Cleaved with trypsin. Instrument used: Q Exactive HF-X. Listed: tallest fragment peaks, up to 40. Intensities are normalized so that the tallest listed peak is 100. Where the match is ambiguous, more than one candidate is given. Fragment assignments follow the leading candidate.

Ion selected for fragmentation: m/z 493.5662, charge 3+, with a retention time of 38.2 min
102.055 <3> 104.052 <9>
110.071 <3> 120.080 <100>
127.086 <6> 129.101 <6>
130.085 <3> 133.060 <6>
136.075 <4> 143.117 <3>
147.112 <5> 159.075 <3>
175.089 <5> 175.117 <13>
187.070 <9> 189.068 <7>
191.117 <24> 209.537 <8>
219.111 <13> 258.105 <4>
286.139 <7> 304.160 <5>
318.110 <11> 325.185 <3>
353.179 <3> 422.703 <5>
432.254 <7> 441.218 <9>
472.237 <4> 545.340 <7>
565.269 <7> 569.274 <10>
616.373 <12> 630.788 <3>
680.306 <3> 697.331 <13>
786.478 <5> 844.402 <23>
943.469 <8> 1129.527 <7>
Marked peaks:
- y1 +R, 175.12
- y2 +E, 304.16
- y3 +H, 441.22
- y4 +Q, 569.27
- y5 +Q, 697.33
- y6 +F, 844.40
- y6^2, 422.70
- y7 +V, 943.47
- y7^2, 472.24
- y9 +GE, 1129.53
- y9^2, 565.27
- y10^2 +M, 630.79
- b2 +FA, 219.11
- y5-NH3, 680.31
- a2, 191.12
- internal GE-CO, 159.08
- internal GE, 187.07
- internal MG, 189.07
- internal GEV, 286.14
- internal MGE, 318.11
- Imm-E, 102.06
- Imm-M, 104.05
- Imm-H, 110.07
- Imm-F, 120.08
Proposed peptide: FAMGEVFQQHER
Probability: 0.99
Modifications: none | Molecular formula: C65H95N19O19S | Theoretical neutral mass: 1477.6772 Da | Error: -0.3 ppm | Intensity explained: 77% | Measured neutral mass: 1477.677 Da